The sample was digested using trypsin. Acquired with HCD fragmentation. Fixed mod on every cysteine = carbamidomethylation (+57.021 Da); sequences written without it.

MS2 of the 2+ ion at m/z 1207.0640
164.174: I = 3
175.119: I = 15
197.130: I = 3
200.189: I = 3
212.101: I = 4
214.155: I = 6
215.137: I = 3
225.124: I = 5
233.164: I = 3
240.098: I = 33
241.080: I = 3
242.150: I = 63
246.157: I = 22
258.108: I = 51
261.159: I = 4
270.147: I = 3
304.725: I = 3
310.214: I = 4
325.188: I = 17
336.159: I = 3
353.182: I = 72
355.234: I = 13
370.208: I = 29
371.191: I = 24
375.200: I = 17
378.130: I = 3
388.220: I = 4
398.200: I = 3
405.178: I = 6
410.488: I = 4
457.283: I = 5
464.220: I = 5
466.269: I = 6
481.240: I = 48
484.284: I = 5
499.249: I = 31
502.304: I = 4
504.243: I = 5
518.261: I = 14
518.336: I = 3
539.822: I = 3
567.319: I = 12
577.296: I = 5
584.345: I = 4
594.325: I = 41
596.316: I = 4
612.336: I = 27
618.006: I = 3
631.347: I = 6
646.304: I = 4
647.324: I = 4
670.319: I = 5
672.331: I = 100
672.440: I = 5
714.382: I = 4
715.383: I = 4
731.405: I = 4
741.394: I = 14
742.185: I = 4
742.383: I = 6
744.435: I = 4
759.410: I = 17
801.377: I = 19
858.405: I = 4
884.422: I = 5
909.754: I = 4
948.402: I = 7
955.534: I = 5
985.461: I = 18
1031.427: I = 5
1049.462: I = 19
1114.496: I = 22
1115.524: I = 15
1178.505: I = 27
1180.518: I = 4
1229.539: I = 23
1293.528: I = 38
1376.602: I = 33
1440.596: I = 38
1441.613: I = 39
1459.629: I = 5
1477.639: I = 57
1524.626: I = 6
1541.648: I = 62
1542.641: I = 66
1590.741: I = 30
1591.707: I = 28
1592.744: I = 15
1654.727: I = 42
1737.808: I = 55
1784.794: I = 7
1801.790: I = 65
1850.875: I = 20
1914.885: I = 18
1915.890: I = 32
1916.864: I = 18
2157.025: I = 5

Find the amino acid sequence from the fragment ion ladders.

A neutral mass of 2412.113 Da follows from the precursor at m/z 1207.0640 with charge 2+.

Stepping through the y ions from the C-terminus, beginning from water plus a proton (19.018):
y1 175.119: +156.101 = R
y2 246.157: +71.038 = A
y3 375.200: +129.043 = E
y4 504.243: +129.043 = E
y6 672.331: +168.088 = a gap, perhaps A + P
y7 801.377: +129.046 = E
y8 948.402: +147.025 = M(+15.99)
y9 1049.462: +101.060 = T
y10 1178.505: +129.043 = E
y11 1293.528: +115.023 = D
y12 1440.596: +147.068 = F
y13 1541.648: +101.052 = T
y14 1654.727: +113.079 = L/I
y15 1801.790: +147.063 = F
y16 1914.885: +113.095 = L/I
MH+ exceeds the last y ion by 498.24, corresponding to a gap that this step does not resolve

b series, reading in from the N-terminus, initial value a proton (1.007):
b2 258.108: +257.101 = a gap, perhaps A + W, or C(+57.02) + P, or E + Q
b3 371.191: +113.083 = L/I
b4 499.249: +128.058 = Q
b5 612.336: +113.087 = L/I
b6 759.410: +147.074 = F

What the steps support is (257.101 Da)LQLFLTFDETM(ox)E(168.088 Da)EEAR; they leave the rest open. Any L could be I.

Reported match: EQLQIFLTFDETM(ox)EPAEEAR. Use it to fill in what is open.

The gap of 257.101 is EQ, calculated 257.101.
The gap of 168.088 is PA, calculated 168.090.
Total: 2412.116 Da calculated, 2412.113 Da from the precursor.

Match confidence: 0.99
Ion assignments:
m/z 175.119: y1
m/z 246.157: y2
m/z 375.200: y3
m/z 504.243: y4
m/z 672.331: y6
m/z 801.377: y7
m/z 948.402: y8
m/z 1049.462: y9
m/z 1178.505: y10
m/z 1293.528: y11
m/z 1440.596: y12
m/z 1541.648: y13
m/z 1654.727: y14
m/z 1801.790: y15
m/z 1914.885: y16
m/z 258.108: b2
m/z 371.191: b3
m/z 499.249: b4
m/z 612.336: b5
m/z 759.410: b6
m/z 985.461: y9-CH4SO
m/z 1114.496: y10-CH4SO
m/z 1376.602: y12-CH4SO
m/z 1477.639: y13-CH4SO
m/z 1524.626: y13-NH3
m/z 1737.808: y15-CH4SO
m/z 1784.794: y15-NH3
m/z 1850.875: y16-CH4SO
m/z 240.098: b2-H2O
m/z 241.080: b2-NH3
m/z 353.182: b3-H2O
m/z 481.240: b4-H2O
m/z 594.325: b5-H2O
m/z 741.394: b6-H2O
m/z 742.383: b6-NH3
m/z 955.534: b8-H2O
m/z 584.345: a5
m/z 731.405: a6
m/z 197.130: internal LT-H2O
m/z 214.155: internal QL-CO
m/z 215.137: internal LT
m/z 233.164: internal IF-CO
m/z 242.150: internal QL
m/z 261.159: internal IF
m/z 355.234: internal LQI
m/z 370.208: internal QLQ
m/z 502.304: internal LQIF
m/z 1542.641: y13 13C
m/z 1915.890: y16 13C